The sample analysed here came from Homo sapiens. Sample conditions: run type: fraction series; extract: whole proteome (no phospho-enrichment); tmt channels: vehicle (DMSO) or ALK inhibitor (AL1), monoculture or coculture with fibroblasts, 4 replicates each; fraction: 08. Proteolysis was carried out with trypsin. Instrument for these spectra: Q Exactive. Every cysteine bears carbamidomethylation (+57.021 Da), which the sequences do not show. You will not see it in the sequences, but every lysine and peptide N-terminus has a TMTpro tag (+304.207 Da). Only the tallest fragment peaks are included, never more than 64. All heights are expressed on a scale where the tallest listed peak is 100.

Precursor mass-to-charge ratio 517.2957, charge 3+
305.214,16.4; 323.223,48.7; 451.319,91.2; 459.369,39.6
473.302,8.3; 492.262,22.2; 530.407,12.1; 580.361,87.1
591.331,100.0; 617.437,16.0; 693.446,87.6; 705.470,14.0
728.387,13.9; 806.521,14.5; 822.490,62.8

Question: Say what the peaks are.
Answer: 451.319 y1, 580.361 y2, 693.446 y3, 822.490 y4, 305.214 intact tag

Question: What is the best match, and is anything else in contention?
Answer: ASQHELEK
How sure: 90%